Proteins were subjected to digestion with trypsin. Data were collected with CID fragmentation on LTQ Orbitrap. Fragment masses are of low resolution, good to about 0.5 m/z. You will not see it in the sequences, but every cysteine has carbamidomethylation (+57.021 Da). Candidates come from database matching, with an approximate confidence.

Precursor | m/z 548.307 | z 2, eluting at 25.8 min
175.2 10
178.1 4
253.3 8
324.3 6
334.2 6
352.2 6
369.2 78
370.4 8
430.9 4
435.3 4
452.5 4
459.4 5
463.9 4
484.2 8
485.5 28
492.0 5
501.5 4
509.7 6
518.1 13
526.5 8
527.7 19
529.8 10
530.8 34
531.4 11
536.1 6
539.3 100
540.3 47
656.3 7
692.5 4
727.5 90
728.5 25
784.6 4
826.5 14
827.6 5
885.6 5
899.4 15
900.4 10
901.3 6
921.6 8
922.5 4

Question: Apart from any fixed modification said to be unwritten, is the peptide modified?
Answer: No, none.

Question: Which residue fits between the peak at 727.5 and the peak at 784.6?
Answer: That is a gap of 57.1, so it matches glycine (G) (residue mass 57.0).

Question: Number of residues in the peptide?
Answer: Length: 10 residues.

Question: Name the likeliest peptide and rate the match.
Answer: LRAVATDGHR, probability 0.85; IRAVATDGHR, probability 0.15
The I/L forms fit the peaks equally well.

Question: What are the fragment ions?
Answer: y1 at 175.2, y3 at 369.2, y4 at 484.2, y6 at 656.3, y8 at 826.5, y9++ at 492.0, b7 at 727.5, b8 at 784.6, b9 at 921.6, y3-NH3 at 352.2, b2-NH3 at 253.3, b3-NH3 at 324.3, precursor-H2O++ at 539.3, y3 iso1 at 370.4, b7 iso1 at 728.5, y8 iso1 at 827.6, b9 iso1 at 922.5

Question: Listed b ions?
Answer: b7, b8 and b9.

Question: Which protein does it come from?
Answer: Beta sliding clamp (GFL91_06950, A0A8I2KE93, Rhizobium leguminosarum), residues 172 to 181 (other genes whose proteins hold it: 1).